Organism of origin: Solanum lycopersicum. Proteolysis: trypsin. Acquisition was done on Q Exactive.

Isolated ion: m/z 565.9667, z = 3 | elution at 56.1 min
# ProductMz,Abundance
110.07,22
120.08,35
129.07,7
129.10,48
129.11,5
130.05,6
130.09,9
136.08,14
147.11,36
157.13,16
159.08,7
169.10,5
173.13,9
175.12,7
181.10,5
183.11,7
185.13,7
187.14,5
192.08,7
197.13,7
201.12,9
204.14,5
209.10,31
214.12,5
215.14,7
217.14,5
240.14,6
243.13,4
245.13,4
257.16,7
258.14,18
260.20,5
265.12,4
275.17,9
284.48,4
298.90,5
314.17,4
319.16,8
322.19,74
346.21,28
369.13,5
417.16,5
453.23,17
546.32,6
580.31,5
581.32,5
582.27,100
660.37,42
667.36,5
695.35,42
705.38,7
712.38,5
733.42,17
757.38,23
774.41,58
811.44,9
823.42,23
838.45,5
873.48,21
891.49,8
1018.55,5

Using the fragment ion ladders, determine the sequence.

Neutral mass 1694.878 Da (precursor m/z 565.9667, 3+).

y ladder as read from the C-terminus, with water plus a proton (19.018) as the base:
y1 147.11: +128.09 = K
y2 275.17: +128.06 = Q
y3 346.21: +71.04 = A
y5 546.32: +200.11 = possibly L/I + S, or T + V
y(n) 660.37: +114.05 = perhaps N, or G + G
y(n) 774.41: +114.04 = N
y(n) 873.48: +99.07 = V
Subtract the last y ion from the whole peptide (MH+): 822.41 = an open gap

b ladder as read from the N-terminus, with a proton (1.007) as the base:
b2 209.10: +208.09 = possibly A + H
b3 322.19: +113.09 = L/I
b4 453.23: +131.04 = M
b5 582.27: +129.04 = E
b6 695.35: +113.08 = L/I
b7 823.42: +128.07 = Q

That gives [gap 208.09]LMELQVN[gap 114.05][gap 200.11]AQK; these steps do not settle the rest. L is written for L/I.

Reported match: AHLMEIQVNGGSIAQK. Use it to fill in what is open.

AH weighs 208.096, for the gap of 208.09.
GG weighs 114.043, for the gap of 114.05.
SI weighs 200.116, for the gap of 200.11.
The peptide's calculated mass is 1694.877 Da.

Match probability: 99%
Fragment annotation: imm. H at 110.07, y1-H2O at 129.10, y1-NH3 at 130.09, y1 at 147.11, int IA-CO at 157.13, int SI-CO at 173.13, int SI-H2O at 183.11, int IA at 185.13, int SI at 201.12, b2 at 209.10, int VN at 214.12, int EI-CO at 215.14, int LM-CO at 217.14, int EI at 243.13, int LM at 245.13, y2-H2O at 257.16, y2-NH3 at 258.14, y2 at 275.17, b3 at 322.19, y3 at 346.21, b4 at 453.23, y5 at 546.32, b5 at 582.27, y7 at 660.37, a6 at 667.36, b6 at 695.35, y8-NH3 at 757.38, y8 at 774.41, b7 at 823.42, y9 at 873.48